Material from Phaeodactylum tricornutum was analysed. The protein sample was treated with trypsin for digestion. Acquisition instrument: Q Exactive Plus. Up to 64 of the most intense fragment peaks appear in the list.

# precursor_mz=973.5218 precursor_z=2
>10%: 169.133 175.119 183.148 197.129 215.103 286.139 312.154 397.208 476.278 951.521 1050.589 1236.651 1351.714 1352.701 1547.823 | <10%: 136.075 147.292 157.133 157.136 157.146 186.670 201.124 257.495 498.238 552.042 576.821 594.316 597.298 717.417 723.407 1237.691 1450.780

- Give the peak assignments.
  175.119 -> y1 +R; 476.278 -> y4 +TTV; 951.521 -> y8; 1050.589 -> y9 +V; 1236.651 -> y10 +W; 1351.714 -> y11 +D; 1450.780 -> y12 +V; 1547.823 -> y13 +P; 215.103 -> b2 +VD; 286.139 -> b3 +A; 169.133 -> int. PV-28; 197.129 -> int. PV; 201.124 -> int. TV; 312.154 -> int. PVD; 397.208 -> int. DALP; 597.298 -> int. PVDWV

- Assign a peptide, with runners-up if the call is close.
  1) VDALPVDWVSQFLTTVR - 0.99

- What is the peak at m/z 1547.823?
  m/z 1547.823 is y13: the last 13 residues (PVDWVSQFLTTVR), charge 1+.

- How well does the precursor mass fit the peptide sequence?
  The expected m/z is 973.5227, making the error -1.0 ppm.

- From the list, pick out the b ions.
  b2 and b3.